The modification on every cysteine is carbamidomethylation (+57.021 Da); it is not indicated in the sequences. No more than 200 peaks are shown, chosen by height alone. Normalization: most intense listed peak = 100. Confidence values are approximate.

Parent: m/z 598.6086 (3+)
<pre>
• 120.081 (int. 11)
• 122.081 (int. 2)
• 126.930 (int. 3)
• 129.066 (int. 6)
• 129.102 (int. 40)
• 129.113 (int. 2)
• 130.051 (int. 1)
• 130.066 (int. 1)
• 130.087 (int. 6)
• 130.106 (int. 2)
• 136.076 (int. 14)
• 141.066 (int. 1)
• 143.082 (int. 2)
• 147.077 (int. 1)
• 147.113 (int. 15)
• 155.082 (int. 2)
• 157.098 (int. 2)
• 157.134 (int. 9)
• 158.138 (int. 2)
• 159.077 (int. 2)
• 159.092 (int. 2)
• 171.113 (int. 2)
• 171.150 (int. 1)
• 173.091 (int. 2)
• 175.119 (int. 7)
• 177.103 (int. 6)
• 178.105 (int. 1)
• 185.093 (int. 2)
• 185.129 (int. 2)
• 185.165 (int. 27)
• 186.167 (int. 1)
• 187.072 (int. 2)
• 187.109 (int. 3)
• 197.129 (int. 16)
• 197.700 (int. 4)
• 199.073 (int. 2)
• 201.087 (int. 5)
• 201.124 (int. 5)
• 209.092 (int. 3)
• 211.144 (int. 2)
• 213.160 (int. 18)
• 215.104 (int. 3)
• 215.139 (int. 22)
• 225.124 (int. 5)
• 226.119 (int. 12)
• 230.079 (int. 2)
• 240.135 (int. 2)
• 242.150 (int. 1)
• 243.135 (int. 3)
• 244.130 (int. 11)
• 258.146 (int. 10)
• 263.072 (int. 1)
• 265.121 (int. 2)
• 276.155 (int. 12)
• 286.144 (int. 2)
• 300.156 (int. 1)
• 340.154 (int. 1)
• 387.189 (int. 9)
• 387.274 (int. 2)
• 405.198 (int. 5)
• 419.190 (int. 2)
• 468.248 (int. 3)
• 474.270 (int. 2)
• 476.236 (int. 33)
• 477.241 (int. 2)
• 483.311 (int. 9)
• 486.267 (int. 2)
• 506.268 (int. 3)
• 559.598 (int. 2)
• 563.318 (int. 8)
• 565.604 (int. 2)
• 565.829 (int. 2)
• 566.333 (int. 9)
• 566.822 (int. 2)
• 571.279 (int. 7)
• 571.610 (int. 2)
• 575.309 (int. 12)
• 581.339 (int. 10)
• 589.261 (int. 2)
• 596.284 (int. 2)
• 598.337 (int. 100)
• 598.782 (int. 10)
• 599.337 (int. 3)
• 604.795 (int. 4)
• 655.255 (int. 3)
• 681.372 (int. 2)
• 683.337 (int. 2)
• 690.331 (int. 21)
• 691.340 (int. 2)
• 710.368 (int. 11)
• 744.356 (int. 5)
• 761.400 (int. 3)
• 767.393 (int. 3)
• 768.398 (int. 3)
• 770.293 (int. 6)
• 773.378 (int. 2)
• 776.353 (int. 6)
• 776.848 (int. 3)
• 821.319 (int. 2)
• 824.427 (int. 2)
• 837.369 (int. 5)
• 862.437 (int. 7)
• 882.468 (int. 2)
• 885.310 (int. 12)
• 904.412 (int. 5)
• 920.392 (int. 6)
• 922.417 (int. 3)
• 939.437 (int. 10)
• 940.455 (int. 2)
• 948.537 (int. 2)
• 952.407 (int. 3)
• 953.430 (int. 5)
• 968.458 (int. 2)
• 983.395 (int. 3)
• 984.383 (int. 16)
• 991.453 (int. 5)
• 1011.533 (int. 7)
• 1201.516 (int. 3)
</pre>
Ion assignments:
129.102,y1-H2O
130.087,y1-NH3
147.113,y1
215.139,a2
225.124,b2-H2O
243.135,b2
258.146,y2-H2O
276.155,y2
300.156,VAE internal
340.154,b3-H2O
387.189,y3-H2O
405.198,y3
419.190,y7²⁺
468.248,b4-H2O
476.236,y4
477.241,y4 M+1
575.309,y5
581.339,b5-H2O
690.331,y6
691.340,y6 M+1
710.368,b6-H2O
776.353,y13²⁺
824.427,b7-H2O
837.369,y7
939.437,b8-H2O
952.407,y8
1201.516,b10-H2O
Interpretation: EIDKLENDM[Oxidation]DVAEEK
Probability: 99%
Chemical formula: C73H120N18O32S; Theoretical neutral mass: 1792.8037 Da; Precursor mass error: +0.2 ppm; Bonds covered: 9 of 14; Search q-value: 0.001; From protein: V-SNARE coiled-coil homology domain-containing protein (AWC38_SpisGene1472, A0A2B4SWT0); Position in protein: 883-897; Taxon: Stylophora pistillata

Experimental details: The sample originates from Stylophora pistillata. Conditions of this sample: material: whole body tissue; treatment: seawater pCO2 ~940 ppm; time: 62 days; medium: seawater at 28 C; method: Q Exactive HF, label-free. Digestion was done with trypsin. Spectra were acquired by HCD fragmentation.